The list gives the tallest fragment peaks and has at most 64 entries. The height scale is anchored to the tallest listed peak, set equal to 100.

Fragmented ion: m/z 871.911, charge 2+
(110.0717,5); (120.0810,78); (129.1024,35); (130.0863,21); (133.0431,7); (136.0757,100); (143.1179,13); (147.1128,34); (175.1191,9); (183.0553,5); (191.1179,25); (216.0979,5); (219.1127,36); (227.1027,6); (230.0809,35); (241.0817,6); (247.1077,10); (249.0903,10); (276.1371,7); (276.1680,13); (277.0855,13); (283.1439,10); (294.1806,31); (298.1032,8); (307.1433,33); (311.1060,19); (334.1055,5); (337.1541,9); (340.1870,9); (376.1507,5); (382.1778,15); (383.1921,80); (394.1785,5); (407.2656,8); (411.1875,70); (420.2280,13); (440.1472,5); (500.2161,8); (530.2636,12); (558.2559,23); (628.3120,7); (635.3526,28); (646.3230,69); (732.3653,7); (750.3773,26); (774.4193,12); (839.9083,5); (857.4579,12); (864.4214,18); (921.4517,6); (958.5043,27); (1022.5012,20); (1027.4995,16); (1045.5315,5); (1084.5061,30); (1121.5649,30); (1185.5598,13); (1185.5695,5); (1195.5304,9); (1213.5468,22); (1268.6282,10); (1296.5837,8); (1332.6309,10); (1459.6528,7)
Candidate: [Gln->pyro-Glu]-QEGLFYTM[Oxidation]KPELC[Carbamidomethyl]K, 99%
Mods: cyclisation to pyroglutamate on the N-terminus, oxidation on M8 and carbamidomethylation on C13; Calculated monoisotopic mass: 1741.8055 Da; Neutral mass: 1741.807 Da; Residues the ladder does not order: Q1-E2, P10-E11
Fragment ions: immonium F (120.0810), y1-H2O (129.1024), y1-NH3 (130.0863), immonium C(cam) (133.0431), immonium Y (136.0757), y1 (147.1128), PE internal (227.1027), b2 (241.0817), TM[Oxidation] internal (249.0903), M[Oxidation]K internal (276.1371), b3 (298.1032), y2 (307.1433), PEL internal (340.1870), a4 (383.1921), b4 (411.1875), y3 (420.2280), PELC[Carbamidomethyl] internal (500.2161), a5 (530.2636), b5 (558.2559), y5-H2O (628.3120), y5 (646.3230), y6 (774.4193), precursor-CH4SO++ (839.9083), y7-CH4SO (857.4579), y7 (921.4517), y8-CH4SO (958.5043), y8 (1022.5012), y9-CH4SO (1121.5649), y9 (1185.5598), y10-CH4SO (1268.6282), y10 (1332.6309)

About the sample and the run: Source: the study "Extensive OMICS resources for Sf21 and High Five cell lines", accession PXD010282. The study covers Spodoptera frugiperda and Trichoplusia ni. Sample conditions: strain: Sf21; material: cells; extract: tryptic peptides, high pH reversed-phase prefractionated; method: MaxQuant Andromeda peak list, HCD FTMS. Digestion of the proteins employed trypsin. These are deconvoluted peaks, so an ion of higher charge, the precursor included, can appear at its 1+ m/z.